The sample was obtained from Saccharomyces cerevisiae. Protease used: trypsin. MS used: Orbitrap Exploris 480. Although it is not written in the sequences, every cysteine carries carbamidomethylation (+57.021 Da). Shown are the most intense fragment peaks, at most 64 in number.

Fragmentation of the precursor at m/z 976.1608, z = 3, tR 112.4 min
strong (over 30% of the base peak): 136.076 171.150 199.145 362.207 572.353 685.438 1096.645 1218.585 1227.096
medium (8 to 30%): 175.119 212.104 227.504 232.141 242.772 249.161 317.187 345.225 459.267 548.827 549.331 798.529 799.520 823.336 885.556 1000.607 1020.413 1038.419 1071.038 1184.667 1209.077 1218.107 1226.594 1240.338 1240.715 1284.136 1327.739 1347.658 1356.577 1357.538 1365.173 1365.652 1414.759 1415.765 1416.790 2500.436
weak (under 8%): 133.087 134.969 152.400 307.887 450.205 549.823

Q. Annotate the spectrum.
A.
| m/z | ion |
|---|---|
| 175.119 | y1 +R |
| 232.141 | y2 +G |
| 345.225 | y3 +I |
| 459.267 | y4 +N |
| 685.438 | y6 +LL |
| 798.529 | y7 +L |
| 885.556 | y8 +S |
| 1096.645 | y10 +PN |
| 548.827 | y10^2 |
| 1240.715 | y12 +GS |
| 1327.739 | y13 +S |
| 1414.759 | y14 +S |
| 1226.594 | y25^2 |
| 199.145 | b2 +VV |
| 362.207 | b3 +Y |
| 572.353 | b5 +LP |
| 1365.652 | b14-18 |
| 171.150 | a2 |
| 212.104 | int(PN) |
| 136.076 | Y immonium |
| 549.331 | y10^2 iso1 |
| 1415.765 | y14 iso1 |

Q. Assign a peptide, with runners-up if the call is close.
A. VVYLPSQHSGGGNSESSGSPNSLLLNIGR
Estimated probability: 0.99

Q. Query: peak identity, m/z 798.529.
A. The signal at m/z 798.529 corresponds to y7, namely the last 7 residues (LLLNIGR), charge 1+.

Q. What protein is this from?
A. Prohibitin-1 (PHB1, P40961), residues 259 to 287.